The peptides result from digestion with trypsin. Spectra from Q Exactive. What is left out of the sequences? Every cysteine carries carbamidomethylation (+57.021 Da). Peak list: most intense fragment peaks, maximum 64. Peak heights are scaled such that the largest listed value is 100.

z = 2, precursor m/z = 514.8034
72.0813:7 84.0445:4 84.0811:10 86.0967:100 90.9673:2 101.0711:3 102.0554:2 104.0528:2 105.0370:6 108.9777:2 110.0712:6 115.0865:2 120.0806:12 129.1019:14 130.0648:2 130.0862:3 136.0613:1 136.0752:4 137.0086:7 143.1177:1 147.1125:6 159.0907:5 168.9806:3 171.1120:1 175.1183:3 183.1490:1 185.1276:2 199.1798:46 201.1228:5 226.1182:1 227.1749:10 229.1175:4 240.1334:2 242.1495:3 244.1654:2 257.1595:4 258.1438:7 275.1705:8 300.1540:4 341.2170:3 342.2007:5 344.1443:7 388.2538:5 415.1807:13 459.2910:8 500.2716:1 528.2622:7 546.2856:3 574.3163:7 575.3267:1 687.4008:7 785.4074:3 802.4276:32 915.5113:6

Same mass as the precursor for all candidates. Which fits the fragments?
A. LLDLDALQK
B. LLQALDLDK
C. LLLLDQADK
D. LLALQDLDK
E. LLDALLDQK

Pick A, LLDLDALQK. Matched ions (b and y): 10 for A, 4 for B, 4 for C, 4 for D and 7 for E.

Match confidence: confident
Labelled peaks: imm(Q-17) 84.0445, imm(K-17) 84.0811, imm(L/I) 86.0967, imm(Q) 101.0711, y1-18 129.1019, y1-17 130.0862, y1 147.1125, internal AL 185.1276, a2 199.1798, internal LD-28 201.1228, b2 227.1749, internal LD 229.1175, internal LQ 242.1495, y2-18 257.1595, y2-17 258.1438, y2 275.1705, internal LDA 300.1540, b3 342.2007, internal DLD 344.1443, y3 388.2538, internal DLDA 415.1807, y4 459.2910, y5 574.3163, y6 687.4008, y7-17 785.4074, y7 802.4276, y8 915.5113